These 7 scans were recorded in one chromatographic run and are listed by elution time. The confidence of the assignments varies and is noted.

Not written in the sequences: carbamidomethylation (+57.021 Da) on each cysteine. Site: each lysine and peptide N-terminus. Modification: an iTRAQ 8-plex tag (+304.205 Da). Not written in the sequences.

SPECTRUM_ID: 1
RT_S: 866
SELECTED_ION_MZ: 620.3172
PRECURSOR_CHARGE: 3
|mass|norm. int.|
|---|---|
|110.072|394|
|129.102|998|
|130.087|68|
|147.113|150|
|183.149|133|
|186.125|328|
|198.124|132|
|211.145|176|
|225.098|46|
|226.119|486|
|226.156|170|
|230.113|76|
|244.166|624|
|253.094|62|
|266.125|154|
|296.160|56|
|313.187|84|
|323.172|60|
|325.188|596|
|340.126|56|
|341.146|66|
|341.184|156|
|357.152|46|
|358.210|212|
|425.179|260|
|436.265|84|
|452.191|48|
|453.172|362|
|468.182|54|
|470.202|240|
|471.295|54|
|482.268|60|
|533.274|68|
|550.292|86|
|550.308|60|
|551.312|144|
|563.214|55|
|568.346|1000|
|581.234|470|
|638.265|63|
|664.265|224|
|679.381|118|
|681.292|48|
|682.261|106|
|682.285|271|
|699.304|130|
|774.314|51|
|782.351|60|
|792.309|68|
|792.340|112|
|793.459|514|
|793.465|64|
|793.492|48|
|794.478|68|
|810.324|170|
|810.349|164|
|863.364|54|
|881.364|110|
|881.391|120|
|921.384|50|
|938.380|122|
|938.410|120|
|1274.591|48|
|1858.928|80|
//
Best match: none found

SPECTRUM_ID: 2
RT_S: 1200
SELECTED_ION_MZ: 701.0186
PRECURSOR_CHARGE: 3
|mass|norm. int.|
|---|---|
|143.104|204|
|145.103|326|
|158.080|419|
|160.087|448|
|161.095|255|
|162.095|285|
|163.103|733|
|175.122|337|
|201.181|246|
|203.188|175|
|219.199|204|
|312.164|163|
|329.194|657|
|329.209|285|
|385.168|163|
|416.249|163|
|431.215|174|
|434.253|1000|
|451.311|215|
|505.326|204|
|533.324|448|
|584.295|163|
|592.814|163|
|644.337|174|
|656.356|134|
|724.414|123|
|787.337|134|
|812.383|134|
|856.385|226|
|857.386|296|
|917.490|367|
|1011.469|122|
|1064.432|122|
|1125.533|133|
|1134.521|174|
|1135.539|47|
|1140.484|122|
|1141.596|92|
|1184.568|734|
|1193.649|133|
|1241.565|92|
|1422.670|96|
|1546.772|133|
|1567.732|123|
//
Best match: no peptide assigned

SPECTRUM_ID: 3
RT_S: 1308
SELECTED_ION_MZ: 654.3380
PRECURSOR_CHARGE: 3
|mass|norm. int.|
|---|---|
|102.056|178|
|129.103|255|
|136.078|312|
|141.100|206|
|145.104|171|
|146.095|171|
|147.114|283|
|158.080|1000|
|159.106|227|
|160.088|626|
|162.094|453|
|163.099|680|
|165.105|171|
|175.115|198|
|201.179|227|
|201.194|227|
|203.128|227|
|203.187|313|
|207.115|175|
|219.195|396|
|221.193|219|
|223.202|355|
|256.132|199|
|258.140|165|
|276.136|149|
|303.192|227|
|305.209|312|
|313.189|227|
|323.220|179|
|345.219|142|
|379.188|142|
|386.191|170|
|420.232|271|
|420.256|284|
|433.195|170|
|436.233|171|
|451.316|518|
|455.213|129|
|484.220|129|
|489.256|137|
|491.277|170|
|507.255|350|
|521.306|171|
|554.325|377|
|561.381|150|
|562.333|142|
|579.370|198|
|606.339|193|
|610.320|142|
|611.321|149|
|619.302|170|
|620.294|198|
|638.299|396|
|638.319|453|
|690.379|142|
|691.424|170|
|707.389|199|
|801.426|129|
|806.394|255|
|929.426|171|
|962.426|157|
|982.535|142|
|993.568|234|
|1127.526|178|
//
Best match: not identified

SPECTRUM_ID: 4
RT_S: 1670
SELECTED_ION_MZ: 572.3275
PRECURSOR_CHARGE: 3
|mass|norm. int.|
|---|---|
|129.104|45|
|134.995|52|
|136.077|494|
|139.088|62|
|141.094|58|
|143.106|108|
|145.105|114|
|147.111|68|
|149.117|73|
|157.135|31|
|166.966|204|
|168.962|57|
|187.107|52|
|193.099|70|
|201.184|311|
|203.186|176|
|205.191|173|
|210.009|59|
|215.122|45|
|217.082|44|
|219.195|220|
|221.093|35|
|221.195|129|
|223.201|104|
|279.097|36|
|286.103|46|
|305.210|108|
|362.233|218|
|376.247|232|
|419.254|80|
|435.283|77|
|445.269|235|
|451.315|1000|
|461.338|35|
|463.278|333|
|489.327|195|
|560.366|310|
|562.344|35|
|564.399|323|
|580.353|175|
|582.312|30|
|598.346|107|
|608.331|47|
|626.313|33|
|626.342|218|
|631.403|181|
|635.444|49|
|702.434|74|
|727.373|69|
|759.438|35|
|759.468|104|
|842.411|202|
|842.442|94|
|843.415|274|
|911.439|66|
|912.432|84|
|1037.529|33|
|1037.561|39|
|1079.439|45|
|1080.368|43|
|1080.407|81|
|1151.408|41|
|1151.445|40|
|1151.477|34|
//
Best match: unidentified

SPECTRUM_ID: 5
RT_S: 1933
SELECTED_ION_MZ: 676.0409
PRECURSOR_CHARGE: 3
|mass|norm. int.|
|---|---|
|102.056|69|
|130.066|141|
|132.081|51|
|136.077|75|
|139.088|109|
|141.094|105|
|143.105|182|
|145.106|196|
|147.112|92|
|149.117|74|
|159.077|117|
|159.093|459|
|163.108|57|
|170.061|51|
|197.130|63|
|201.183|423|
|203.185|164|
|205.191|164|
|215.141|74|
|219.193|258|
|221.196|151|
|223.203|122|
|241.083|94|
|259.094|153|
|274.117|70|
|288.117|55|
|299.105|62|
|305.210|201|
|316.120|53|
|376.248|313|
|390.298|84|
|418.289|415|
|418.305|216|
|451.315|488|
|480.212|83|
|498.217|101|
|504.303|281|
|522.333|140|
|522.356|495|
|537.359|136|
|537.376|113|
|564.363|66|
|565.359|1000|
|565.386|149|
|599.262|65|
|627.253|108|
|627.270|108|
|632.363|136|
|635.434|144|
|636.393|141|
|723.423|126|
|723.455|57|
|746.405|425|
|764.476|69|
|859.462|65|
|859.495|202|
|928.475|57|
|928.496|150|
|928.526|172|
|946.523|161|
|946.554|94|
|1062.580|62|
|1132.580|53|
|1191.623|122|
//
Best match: AQQNLSWEEIAK isolated at M+1 (strong, 90%)
Modifications: only the fixed ones
Peaks accounted for: 159.093 immonium W; 305.210 cleaved tag; 376.248 b1+; 451.315 y1+; 504.303 b2+; 522.356 y2+; 632.363 b3+; 635.434 y3+; 746.405 b4+; 764.476 y4+; 859.495 b5+; 946.523 b6+; 1062.580 y6-NH3+

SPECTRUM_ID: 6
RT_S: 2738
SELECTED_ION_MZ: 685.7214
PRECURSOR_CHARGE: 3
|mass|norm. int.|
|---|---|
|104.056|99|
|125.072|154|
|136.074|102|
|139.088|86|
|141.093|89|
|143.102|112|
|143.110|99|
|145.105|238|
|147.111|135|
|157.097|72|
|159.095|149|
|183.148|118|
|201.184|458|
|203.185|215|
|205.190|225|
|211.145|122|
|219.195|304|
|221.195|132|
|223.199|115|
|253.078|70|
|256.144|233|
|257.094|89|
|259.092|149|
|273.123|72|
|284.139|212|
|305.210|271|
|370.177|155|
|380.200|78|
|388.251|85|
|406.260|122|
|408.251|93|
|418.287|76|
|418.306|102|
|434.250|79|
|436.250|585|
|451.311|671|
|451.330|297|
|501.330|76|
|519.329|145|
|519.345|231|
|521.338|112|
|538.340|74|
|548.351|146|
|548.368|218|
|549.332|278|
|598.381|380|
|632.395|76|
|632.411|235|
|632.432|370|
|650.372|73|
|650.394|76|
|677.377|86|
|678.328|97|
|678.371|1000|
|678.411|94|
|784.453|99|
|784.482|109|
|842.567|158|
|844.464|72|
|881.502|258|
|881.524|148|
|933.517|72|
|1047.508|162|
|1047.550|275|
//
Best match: unknown

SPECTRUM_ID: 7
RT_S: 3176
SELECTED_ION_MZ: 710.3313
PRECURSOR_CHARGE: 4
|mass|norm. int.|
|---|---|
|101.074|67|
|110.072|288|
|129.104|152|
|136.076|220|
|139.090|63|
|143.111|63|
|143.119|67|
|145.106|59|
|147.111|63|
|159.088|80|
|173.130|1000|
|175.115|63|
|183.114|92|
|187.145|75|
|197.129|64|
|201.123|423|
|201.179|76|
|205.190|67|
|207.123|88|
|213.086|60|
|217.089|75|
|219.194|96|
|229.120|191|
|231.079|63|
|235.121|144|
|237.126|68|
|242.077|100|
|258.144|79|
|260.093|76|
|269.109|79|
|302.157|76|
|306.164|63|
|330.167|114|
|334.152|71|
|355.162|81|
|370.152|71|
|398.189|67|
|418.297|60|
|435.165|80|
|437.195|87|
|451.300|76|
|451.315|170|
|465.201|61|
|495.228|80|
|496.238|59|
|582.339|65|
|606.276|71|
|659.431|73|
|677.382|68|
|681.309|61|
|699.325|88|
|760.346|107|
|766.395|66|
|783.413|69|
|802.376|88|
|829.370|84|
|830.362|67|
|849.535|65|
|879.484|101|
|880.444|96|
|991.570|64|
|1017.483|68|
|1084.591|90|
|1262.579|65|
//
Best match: unassigned

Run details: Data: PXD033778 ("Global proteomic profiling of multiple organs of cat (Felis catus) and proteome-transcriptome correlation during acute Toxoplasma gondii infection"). The biological material was derived from Felis catus. Cats were orally infected with Toxoplasma gondii PRU cysts or given PBS, and six organs were harvested on day 7 post-infection. iTRAQ 8-plex proteomics compared infected and control cats in each organ. The sample: time: 7 days post-infection. Peptides were generated by digestion with trypsin. Instrument for these spectra: TripleTOF 5600.